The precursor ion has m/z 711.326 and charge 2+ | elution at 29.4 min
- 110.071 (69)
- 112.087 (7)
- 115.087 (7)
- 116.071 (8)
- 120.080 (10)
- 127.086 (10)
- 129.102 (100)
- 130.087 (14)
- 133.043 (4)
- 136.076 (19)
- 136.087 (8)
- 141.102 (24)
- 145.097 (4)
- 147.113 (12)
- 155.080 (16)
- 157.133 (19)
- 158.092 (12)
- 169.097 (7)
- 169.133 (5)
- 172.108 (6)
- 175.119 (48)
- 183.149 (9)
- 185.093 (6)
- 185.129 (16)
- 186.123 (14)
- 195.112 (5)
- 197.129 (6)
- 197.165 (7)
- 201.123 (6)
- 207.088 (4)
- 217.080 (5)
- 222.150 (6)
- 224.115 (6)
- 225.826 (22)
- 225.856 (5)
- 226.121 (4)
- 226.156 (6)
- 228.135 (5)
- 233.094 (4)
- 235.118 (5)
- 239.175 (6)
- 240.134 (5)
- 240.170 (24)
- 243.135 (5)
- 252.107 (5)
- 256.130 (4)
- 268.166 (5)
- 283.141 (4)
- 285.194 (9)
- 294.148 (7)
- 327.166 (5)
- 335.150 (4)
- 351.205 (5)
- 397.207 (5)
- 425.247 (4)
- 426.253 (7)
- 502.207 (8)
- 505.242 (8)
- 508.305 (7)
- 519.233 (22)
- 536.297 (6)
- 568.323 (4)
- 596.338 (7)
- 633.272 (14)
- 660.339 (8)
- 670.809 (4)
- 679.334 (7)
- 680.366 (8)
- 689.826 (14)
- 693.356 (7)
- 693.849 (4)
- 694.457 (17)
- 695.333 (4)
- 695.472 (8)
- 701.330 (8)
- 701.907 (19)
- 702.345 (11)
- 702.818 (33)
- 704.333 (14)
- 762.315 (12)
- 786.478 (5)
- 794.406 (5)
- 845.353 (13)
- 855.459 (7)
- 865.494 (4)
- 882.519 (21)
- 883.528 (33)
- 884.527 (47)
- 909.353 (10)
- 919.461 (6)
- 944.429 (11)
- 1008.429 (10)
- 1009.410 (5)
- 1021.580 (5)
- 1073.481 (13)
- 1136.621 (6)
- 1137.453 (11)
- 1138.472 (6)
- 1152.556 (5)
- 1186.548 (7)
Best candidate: [+43.0058]-KIEVM[+15.9949]ENPSC[+57.0215]R (confidence 0.85) or something unlisted (confidence 0.15)
Modified residues: carbamylation on the N-terminus, oxidation on M5 and carbamidomethylation on C10 | Explained intensity: 24% | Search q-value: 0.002 | Protein match: AT-rich interactive domain-containing protein 2 (ARID2, Q68CP9) | Protein's organism: Homo sapiens | Measured neutral mass: 1420.637 Da | Order not shown by the fragments: P8-S9
Matched peaks:
R-NH3 immonium 112.09
C(cam) immonium 133.04
y1-NH3+ 158.09
b1+ 172.11
y1+ 175.12
b2-NH3+ 268.17
b2+ 285.19
y2+ 335.15
b3-NH3+ 397.21
y4-NH3+ 502.21
y4+ 519.23
b5-CH4SO+ 596.34
y5+ 633.27
b5+ 660.34
precursor-CH4SO++ 679.33
precursor-NH3++ 702.82
y6+ 762.32
y7-CH4SO+ 845.35
y7+ 909.35
y8-CH4SO+ 944.43
y8+ 1008.43
y9+ 1137.45
y10-CH4SO+ 1186.55

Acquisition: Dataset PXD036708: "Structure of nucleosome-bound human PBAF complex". The sample was sourced from Homo sapiens. Experimental condition: strain: Expi293F; material: purified recombinant PBAF complex bound to acetylated nucleosome; treatment: DSS cross-linking with ADP-BeF3. The digestion used trypsin. Acquisition details: instrument Q Exactive, fragmentation HCD.